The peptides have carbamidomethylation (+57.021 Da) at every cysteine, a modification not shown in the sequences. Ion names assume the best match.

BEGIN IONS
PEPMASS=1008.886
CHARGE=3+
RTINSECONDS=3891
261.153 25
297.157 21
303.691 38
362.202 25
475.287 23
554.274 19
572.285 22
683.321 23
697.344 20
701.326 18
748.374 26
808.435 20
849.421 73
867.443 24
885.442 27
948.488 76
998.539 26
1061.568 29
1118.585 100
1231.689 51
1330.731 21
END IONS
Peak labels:
y2 +NK 261.153
y3 +T 362.202
y4 +L 475.287
y7 +SGE 748.374
y8 +T 849.421
y9 +V 948.488
y10 +L 1061.568
y11 +G 1118.585
y12 +I 1231.689
y13 +V 1330.731
b5 572.285
b6 +E 701.326
b8 +LA 885.442
b9 +I 998.539
b5-18 554.274
b6-18 683.321
b8-18 867.443
Proposed peptide: EVELTELAITPAQVAEVIGLVTSGELTNK
Confidence: 0.99
Chemical formula: C133H226N32O47
Matched intensity: 86%
Bond coverage: 14 of 28
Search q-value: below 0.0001
Residues the ladder does not order: E1-T5, L7-A8, T10-E16, S23-E25, N28-K29

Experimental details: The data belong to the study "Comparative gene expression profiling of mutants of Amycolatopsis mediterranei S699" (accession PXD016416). Taxonomy: Amycolatopsis mediterranei S699. Proteome profiling compares wild type Amycolatopsis mediterranei S699 with the mutant DCO#34, which produces 24-desmethylrifamycin B, at 42 h and 96 h of growth to study how rifamycin and its analog are made. A strain that does not produce the analog serves as negative control. Protease for the digest: trypsin. MS instrument: Q Exactive.